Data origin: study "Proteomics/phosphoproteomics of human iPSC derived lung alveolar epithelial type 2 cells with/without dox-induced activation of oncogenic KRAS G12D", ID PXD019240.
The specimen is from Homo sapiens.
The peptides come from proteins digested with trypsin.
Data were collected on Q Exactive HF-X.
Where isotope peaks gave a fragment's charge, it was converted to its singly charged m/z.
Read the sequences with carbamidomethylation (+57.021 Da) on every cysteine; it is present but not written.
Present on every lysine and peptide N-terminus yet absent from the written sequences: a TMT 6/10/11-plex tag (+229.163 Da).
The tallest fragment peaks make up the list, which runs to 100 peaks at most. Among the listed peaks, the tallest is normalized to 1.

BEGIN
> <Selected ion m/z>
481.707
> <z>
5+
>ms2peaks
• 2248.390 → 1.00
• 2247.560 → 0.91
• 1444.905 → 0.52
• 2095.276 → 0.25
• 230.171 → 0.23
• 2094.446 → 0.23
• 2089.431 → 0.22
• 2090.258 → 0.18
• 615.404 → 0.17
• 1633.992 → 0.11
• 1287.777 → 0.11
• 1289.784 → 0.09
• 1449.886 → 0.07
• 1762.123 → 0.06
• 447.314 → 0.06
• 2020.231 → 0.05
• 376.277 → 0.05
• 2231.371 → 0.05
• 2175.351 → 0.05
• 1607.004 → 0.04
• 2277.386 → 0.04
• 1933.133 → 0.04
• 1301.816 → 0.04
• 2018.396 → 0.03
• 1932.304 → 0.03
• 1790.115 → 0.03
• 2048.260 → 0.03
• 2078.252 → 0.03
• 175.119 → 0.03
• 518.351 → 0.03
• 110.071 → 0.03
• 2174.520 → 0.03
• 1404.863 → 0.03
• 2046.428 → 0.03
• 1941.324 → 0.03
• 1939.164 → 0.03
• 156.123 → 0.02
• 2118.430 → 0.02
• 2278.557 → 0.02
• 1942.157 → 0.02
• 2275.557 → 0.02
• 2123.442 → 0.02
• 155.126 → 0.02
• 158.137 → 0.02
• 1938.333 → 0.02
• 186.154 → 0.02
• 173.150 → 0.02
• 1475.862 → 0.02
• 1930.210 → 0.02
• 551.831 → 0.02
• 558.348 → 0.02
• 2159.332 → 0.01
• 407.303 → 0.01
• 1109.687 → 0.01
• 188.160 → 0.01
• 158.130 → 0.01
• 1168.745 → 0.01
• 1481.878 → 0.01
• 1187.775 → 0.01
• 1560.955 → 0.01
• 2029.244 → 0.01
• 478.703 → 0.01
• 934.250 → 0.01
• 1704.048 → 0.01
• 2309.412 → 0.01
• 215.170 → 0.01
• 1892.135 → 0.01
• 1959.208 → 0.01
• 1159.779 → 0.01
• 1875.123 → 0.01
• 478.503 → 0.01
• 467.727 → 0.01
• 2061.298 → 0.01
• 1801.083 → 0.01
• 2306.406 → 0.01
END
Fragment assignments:
230.171 intact tag
376.277 y1
447.314 y2
518.351 y3
615.404 y4
1159.779 a4
1187.775 b4
1301.816 b5
1704.048 y9
1762.123 a7
1790.115 b7
2029.244 b10
2061.298 y10
Candidate peptides:
- NKKENMKPAAK - 90%
Formula: C93[13C]20H195N22[15N]5O26S; Cleavages seen: 8 of 10; From protein: Telomere-associated protein RIF1 (RIF1, Q5UIP0)